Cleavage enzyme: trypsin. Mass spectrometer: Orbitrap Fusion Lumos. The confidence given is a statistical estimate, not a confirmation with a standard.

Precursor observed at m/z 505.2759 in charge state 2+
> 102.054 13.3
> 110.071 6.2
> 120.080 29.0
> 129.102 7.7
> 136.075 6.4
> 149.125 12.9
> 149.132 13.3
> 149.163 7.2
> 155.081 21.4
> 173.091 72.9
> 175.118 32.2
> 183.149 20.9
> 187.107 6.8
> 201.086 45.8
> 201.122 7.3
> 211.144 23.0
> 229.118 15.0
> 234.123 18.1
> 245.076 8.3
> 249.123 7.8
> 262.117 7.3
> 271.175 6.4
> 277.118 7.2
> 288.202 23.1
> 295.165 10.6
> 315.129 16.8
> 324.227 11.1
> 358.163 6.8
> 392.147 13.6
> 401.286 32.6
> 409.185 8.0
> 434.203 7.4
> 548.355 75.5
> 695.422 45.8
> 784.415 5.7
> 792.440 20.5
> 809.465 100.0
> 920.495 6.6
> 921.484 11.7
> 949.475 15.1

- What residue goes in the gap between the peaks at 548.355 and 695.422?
  Gap of 147.067 observed, consistent with residue mass 147.068 for phenylalanine (F).

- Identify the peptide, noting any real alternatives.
  AENFFILR
Estimated confidence: 99%
Alternative assignments: none

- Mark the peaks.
  y1 +R at 175.12; y2 +L at 288.20; y3 +I at 401.29; y4 +F at 548.36; y5 +F at 695.42; y6 +N at 809.47; b2 +AE at 201.09; b3 +N at 315.13; y2-NH3 at 271.18; y6-NH3 at 792.44; y7-H2O at 920.50; y7-NH3 at 921.48; a2 at 173.09; internal NF-CO at 234.12; internal NF at 262.12; internal NFF at 409.19; immonium E at 102.05; immonium F at 120.08

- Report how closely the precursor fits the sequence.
  The calculated m/z comes out at 505.2769, for an error of -2.0 ppm.

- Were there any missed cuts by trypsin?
  There are none.

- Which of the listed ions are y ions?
  y1, y2, y3, y4, y5 and y6.